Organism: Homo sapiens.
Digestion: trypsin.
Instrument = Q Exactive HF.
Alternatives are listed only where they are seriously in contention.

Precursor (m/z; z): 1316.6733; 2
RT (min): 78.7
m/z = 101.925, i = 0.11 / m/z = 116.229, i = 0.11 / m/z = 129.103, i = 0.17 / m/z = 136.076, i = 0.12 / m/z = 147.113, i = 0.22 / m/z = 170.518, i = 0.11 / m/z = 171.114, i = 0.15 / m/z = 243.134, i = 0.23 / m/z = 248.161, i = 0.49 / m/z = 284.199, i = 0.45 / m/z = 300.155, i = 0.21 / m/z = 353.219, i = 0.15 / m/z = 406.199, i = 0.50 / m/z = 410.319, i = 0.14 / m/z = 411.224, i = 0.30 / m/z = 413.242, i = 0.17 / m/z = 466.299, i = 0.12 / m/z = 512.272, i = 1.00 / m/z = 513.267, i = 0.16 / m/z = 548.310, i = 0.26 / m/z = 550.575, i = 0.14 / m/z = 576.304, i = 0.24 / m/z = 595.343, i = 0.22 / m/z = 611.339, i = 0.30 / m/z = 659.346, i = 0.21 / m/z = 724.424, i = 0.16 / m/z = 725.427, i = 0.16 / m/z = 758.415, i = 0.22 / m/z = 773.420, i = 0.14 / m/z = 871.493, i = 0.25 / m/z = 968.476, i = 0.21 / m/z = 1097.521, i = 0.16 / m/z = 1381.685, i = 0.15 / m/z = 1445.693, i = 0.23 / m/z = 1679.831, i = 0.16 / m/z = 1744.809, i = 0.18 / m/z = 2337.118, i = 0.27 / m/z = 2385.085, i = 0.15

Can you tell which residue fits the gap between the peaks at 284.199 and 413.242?
The gap comes to 129.043. The residue that fits is glutamate (E), residue mass 129.043.

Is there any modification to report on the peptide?
Yes. On the peptide: oxidation on M15.

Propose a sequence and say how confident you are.
GILEYLTVAEVVETM[+15.9949]EDLVTYTK
Certainty: 99%
Competing matches: n/a

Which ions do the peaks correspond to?
y4 (512.272), int. LEY (406.199), y2 (248.161), b3 (284.199), y3 (411.224), y5 (611.339), a5 (548.310), b8-H2O (871.493), b5 (576.304), int. LE (243.134), y1 (147.113), int. VAE (300.155), y1-H2O (129.103), b4 (413.242), y15-CH4SO (1679.831), y9-H2O (1097.521), y6 (724.424), b2 (171.114), imm(Y) (136.076)

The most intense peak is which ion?
The peak at m/z 512.272 comes from y4, that is, the last 4 residues (TYTK), charge 1+.